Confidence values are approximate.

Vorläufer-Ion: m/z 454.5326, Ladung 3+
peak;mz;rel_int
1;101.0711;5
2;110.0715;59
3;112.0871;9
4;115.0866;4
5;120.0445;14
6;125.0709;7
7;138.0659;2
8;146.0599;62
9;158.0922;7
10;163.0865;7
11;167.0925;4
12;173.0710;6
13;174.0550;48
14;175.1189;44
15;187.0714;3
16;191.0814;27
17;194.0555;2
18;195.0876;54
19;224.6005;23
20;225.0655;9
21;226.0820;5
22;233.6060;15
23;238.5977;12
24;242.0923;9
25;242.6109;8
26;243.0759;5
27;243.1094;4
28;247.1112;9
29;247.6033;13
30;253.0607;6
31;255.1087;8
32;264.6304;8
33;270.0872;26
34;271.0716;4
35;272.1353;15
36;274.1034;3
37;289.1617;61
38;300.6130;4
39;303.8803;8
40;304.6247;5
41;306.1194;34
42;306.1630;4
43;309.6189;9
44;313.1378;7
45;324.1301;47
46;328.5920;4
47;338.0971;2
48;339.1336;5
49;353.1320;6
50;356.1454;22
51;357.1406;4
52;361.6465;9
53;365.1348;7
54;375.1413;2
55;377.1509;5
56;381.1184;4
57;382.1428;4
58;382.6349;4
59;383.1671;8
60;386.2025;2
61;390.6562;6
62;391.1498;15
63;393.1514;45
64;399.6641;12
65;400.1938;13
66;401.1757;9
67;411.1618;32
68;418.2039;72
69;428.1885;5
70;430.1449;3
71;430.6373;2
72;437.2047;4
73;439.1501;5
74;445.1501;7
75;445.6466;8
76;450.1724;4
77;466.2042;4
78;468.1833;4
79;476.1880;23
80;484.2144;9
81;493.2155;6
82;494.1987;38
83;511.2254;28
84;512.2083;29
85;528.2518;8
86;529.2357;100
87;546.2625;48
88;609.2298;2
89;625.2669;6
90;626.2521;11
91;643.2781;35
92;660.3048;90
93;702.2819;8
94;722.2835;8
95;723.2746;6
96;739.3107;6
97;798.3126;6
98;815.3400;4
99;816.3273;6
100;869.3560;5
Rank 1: HGESTW(+3.99)NQENR
Reliability: 0.90
Molecular formula: C54H80N20O22 | Calculated monoisotopic mass: 1360.5756 Da | Intensity explained: 63% | Bonds covered: 9 of 10 | Protein: Phosphoglycerate mutase 2 (PGAM2, P15259) | Residues: 11-21 | Species: Homo sapiens | Order taken from the database: H1-G2
Peak identities:
mz,ion
175.12,y1
289.16,y2
418.20,y3
546.26,y4
660.30,y5
195.09,b2
324.13,b3
411.16,b4
512.21,b5
702.28,b6
816.33,b7
158.09,y1-NH3
272.14,y2-NH3
400.19,y3-H2O
401.18,y3-NH3
528.25,y4-H2O
529.24,y4-NH3
264.63,y4-H2O²⁺
643.28,y5-NH3
511.23,y8-NH3²⁺
306.12,b3-H2O
393.15,b4-H2O
494.20,b5-H2O
247.60,b5-H2O²⁺
798.31,b7-H2O
399.66,b7-H2O²⁺
167.09,a2
383.17,a4
484.21,a5
187.07,internal GE
243.11,internal NQ
274.10,internal GES
101.07,imm Q
110.07,imm H
112.09,imm R-NH3

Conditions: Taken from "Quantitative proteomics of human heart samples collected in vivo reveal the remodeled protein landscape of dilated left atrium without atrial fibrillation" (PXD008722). Sample source (organism): Homo sapiens. Conditions of this sample: material: right atrium biopsy; clinical group: mitral valve regurgitation; fraction: 7. The peptides result from digestion with trypsin. MS/MS on Q Exactive, fragmentation by HCD.